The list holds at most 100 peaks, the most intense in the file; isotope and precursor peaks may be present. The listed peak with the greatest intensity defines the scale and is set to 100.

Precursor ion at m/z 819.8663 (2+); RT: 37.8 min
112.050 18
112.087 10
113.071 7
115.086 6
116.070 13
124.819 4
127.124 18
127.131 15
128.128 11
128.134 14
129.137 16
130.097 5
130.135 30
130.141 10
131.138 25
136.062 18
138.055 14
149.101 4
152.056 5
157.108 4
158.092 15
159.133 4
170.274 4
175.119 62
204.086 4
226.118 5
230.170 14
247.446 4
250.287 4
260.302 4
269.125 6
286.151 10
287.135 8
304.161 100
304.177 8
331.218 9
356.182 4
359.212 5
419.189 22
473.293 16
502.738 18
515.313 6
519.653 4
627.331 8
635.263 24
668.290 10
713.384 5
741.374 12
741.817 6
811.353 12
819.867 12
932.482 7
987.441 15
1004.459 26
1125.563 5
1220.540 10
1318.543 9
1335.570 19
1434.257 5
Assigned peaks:
y2 304.161
y1 175.119
reporter 130.135
b6 1004.459
reporter 131.138
y5 635.263
y3 419.189
b9 1335.570
b6++ 502.738
reporter 127.124
reporter 129.137
reporter 127.131
b6-NH3 987.441
y1-NH3 158.092
reporter 128.134
cleaved tag 230.170
precursor++ 819.867
precursor-NH3++ 811.353
b4-NH3 741.374
reporter 128.128
immonium R-NH3 112.087
reporter 130.141
b9++ 668.290
b8 1220.540
y2-H2O 286.151
b9-NH3 1318.543
a1 331.218
b3-NH3 627.331
y2-NH3 287.135
b2 515.313
b1 359.212
y1-H2O 157.108
Ranking:
#1 (tmt)-ERENMDTDDER: 99%
Mods: a TMT 6/10/11-plex tag on the N-terminus; Calculated monoisotopic mass: 1637.7154 Da; Precursor error: +1.6 ppm; Bond coverage: 6 of 10; Species: Homo sapiens; Precursor neutral mass: 1637.718 Da

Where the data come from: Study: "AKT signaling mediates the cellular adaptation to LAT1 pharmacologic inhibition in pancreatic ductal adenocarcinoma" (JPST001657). The sample was sourced from Homo sapiens. Experimental condition: strain: MIA PaCa-2; material: cells. Proteins were cut into peptides with trypsin. The instrument used was Q Exactive.